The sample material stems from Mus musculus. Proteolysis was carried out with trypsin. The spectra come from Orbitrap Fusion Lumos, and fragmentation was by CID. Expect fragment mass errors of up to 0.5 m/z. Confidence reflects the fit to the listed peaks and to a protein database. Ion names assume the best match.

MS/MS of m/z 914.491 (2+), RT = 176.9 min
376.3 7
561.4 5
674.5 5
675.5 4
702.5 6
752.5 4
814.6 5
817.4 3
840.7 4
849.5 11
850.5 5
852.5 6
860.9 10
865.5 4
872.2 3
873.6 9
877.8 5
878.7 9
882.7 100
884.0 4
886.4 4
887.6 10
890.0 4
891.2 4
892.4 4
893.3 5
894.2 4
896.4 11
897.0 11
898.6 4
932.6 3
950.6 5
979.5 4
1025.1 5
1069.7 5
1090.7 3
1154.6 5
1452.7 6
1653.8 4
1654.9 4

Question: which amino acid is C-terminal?
Lysine (K).

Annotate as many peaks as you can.
376.3 -> y1; 752.5 -> y5; 849.5 -> y6; 950.6 -> y7; 1154.6 -> y9; 561.4 -> b3; 674.5 -> b4; 878.7 -> b6; 979.5 -> b7; 1452.7 -> b12; 932.6 -> y7-H2O

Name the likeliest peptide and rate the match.
1. (tmt)-MSILGM(ox)TPGFGDK(tmt)	0.99

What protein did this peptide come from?
Glutamate dehydrogenase 1, mitochondrial (Glud1, P26443), residues 290 to 302.

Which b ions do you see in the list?
b3, b4, b6, b7 and b12.

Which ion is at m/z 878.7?
m/z: 878.7 | Ion: b6 | Description: the first 6 residues (MSILGM), charge 1+

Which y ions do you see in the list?
y1, y5, y6, y7 and y9.